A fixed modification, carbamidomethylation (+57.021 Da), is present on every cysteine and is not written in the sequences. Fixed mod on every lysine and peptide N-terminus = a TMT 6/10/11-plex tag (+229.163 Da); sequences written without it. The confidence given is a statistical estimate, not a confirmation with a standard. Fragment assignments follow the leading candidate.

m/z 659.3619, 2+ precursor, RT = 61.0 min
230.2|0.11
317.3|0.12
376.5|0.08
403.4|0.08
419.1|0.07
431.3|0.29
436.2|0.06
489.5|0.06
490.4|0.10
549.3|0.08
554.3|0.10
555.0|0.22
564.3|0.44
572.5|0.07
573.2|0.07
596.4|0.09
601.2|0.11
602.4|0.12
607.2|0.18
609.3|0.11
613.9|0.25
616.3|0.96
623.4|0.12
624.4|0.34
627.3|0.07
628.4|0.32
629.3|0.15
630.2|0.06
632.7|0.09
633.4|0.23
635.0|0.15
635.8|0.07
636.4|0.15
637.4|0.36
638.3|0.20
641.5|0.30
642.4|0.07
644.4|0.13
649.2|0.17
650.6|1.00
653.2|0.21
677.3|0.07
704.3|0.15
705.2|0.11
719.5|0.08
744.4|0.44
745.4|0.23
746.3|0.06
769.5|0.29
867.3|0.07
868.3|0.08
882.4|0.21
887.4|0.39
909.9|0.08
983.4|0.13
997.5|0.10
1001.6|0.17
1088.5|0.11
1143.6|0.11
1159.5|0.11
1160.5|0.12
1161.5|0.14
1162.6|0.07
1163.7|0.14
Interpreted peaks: 436.2 [y3+ +TCR], 549.3 [y4+ +L], 677.3 [y5+ +Q], 887.4 [y7+ +PL], 1001.6 [y8+ +N], 317.3 [b1+ +S], 431.3 [b2+ +N], 641.5 [b4+ +PL], 769.5 [b5+ +Q], 1143.6 [b8+ +LTC], 419.1 [y3-NH3+], 623.4 [b4-H2O+], 624.4 [b4-NH3+], 403.4 [a2+], 650.6 [p-H2O++], 642.4 [b4+ M+1]
Likeliest peptide: SNPLQLTCR - almost certain, 99%
Chemical formula: C52[13C]4H97N16[15N]O17S | Monoisotopic mass: 1316.7074 Da | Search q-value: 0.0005 | Taxon: Mus musculus

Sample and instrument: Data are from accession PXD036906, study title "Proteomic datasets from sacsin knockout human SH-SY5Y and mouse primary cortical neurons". Sample: Mus musculus. The proteins underwent trypsin digestion. Peptide fragmentation: CID. Expect fragment mass errors of up to 0.5 m/z.